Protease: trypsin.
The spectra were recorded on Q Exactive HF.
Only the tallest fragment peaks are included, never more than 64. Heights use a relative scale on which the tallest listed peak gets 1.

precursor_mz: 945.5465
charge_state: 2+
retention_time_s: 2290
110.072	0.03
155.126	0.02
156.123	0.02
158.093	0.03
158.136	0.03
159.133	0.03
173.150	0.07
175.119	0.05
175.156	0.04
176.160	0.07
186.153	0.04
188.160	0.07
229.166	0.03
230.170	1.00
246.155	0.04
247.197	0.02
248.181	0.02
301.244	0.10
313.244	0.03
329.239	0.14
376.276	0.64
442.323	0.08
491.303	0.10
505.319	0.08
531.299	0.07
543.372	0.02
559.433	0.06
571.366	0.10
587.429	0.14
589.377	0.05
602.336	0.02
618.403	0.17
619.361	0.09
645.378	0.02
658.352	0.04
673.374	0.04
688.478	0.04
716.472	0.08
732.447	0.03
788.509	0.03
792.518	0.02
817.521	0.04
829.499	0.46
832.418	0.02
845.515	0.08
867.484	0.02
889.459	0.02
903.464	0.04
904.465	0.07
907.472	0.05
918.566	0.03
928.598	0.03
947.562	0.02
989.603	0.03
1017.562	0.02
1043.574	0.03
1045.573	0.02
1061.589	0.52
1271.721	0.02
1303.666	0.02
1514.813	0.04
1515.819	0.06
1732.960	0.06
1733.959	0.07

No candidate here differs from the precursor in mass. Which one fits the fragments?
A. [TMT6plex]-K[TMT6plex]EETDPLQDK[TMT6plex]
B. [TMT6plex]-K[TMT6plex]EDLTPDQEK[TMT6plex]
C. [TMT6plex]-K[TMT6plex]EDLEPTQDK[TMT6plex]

The answer is [TMT6plex]-K[TMT6plex]EETDPLQDK[TMT6plex], option A. Matched b and y ions by option: 14 for A, 6 for B and 8 for C.

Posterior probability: 99%
Fragment annotation:
mz,ion
230.170,tag ion
376.276,y1
1061.589,b5
829.499,y5
587.429,b1
491.303,y2
619.361,y3
845.515,b3
716.472,b2
531.299,b5^2+
559.433,a1
1515.819,b9 isotope
1514.813,b9
817.521,a3
688.478,a2
732.447,y4
1043.574,b5-H2O
602.336,y3-NH3
1303.666,y9
1045.573,y7
1271.721,b7